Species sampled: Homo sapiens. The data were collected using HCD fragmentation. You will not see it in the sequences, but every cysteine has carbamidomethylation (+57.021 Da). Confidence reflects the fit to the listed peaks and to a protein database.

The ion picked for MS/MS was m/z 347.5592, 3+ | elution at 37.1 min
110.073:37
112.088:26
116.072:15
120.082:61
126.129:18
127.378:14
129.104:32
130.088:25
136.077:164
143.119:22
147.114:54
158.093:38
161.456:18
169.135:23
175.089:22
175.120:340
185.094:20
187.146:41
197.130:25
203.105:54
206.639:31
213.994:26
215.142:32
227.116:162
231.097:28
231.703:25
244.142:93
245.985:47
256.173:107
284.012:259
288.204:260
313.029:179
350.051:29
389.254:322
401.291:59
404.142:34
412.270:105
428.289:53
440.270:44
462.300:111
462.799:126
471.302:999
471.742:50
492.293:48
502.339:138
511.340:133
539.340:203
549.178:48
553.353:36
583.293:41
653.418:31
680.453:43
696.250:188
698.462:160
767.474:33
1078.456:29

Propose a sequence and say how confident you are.
VSRPVLTLR
Confidence: 99%

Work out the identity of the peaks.
y1 175.120
y2 288.204
y3 389.254
y4 502.339
y6 698.462
y8++ 471.302
b4 440.270
b5 539.340
y1-NH3 158.093
y6-H2O 680.453
y8-H2O++ 462.300
a4 412.270
a5 511.340
PV-CO internal 169.135
LT-CO internal 187.146
PV internal 197.130
LT internal 215.142
SR internal 244.142
immonium R-NH3 112.088
y8-H2O++ isotope 462.799

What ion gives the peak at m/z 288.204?
The ion observed at m/z 288.204 is y2. It represents the last 2 residues (LR), charge 1+.

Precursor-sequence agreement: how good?
Expected m/z 347.5573; deviation +5.3 ppm.